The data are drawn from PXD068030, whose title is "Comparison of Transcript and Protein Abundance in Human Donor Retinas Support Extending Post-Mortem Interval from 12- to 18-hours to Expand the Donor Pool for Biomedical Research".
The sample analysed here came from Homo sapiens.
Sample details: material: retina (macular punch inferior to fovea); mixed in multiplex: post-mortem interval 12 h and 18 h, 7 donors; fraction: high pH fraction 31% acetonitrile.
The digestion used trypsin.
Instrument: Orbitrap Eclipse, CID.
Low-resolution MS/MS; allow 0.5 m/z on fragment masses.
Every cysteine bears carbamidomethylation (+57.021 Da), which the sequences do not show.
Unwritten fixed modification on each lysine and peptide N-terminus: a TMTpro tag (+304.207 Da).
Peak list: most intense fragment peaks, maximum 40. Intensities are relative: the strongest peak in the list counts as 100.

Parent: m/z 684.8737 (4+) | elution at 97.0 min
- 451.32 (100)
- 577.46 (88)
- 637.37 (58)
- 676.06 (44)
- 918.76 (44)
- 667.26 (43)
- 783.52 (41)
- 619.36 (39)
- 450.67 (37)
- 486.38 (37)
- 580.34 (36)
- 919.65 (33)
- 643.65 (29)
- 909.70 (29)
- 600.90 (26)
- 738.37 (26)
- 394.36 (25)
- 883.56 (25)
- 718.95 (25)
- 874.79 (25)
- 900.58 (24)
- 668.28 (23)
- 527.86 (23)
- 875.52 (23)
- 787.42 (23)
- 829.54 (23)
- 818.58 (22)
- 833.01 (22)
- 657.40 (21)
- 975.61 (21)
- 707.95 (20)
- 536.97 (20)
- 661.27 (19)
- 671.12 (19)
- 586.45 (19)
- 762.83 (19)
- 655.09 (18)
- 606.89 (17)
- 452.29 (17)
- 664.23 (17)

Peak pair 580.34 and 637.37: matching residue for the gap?
Between the peaks lies a gap of 57.03, matching glycine (G), for which the residue mass is 57.02.

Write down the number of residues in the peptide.
19 residues.

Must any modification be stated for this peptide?
No, there is none to report.

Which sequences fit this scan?
WQPAIATVDSYVISYTGEK
Confidence: 0.99
Alternative assignments: nothing close

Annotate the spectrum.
[(451.32, "y1+"), (452.29, "y1+ M+1"), (580.34, "y2+"), (600.90, "y8++"), (619.36, "b2+"), (637.37, "y3+"), (738.37, "y4+"), (783.52, "y11++"), (787.42, "b4+"), (818.58, "b12++"), (833.01, "y12++"), (900.58, "b5+"), (918.76, "b14++ or y14++"), (975.61, "y15++")]

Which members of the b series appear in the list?
b2, b4, b5 and b12.